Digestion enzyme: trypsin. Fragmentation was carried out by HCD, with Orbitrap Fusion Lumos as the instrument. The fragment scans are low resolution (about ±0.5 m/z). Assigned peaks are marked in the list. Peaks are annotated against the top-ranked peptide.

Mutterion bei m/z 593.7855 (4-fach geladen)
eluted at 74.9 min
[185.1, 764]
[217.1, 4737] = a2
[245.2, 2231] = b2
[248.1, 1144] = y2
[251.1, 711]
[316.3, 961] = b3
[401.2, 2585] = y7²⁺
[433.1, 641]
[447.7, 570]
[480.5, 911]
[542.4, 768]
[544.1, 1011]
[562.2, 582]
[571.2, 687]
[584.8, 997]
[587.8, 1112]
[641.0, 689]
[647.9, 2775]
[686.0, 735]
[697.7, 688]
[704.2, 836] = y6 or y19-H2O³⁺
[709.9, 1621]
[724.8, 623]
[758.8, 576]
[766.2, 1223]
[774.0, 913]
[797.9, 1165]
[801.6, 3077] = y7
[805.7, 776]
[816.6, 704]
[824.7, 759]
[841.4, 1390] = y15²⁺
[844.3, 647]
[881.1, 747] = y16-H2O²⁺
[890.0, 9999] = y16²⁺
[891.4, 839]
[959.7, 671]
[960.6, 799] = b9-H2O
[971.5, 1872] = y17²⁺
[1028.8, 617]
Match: MLADYPADTLHETIPGFHDTK (0.99)
Modifications: none
Calculated mass: 2371.1154 Da
Mass error: -1.1 ppm
Matched intensity: 55%
Order taken from the database: M1-L2, A7-I14, P15-D19, T20-K21